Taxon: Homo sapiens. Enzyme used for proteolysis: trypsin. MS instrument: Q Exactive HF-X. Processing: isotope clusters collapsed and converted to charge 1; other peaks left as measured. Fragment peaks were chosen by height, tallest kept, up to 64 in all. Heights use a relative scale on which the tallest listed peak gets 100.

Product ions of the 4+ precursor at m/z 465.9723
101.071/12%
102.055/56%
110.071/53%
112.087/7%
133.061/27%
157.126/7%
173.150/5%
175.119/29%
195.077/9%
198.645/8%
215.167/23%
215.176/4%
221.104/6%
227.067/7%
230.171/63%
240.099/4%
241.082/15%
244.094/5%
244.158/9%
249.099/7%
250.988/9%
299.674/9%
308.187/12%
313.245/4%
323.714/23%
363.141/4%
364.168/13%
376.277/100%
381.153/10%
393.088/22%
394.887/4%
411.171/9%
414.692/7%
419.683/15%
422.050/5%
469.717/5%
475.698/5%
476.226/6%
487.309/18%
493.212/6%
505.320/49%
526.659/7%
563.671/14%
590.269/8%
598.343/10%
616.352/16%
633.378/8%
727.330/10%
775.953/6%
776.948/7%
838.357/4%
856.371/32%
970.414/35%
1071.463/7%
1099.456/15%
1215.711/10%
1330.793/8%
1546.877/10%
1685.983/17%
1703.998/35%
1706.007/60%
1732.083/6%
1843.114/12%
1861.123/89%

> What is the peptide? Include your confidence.
DQHFRGDNEEQEK(+229.16) (prob. 0.99)

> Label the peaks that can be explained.
101.071 -> imm(Q), 102.055 -> imm(E), 110.071 -> imm(H), 112.087 -> imm(R-NH3), 227.067 -> b2-NH3, 230.171 -> whole tag, 244.094 -> b2, 244.158 -> y2-H2O++, 308.187 -> y3-H2O++, 363.141 -> b3-H2O, 376.277 -> y1, 381.153 -> b3, 419.683 -> b7-H2O++, 476.226 -> FRGD internal, 487.309 -> y2-H2O, 505.320 -> y2, 616.352 -> y3-NH3, 633.378 -> y3, 838.357 -> b7-H2O, 856.371 -> b7, 970.414 -> b8, 1071.463 -> a9, 1099.456 -> b9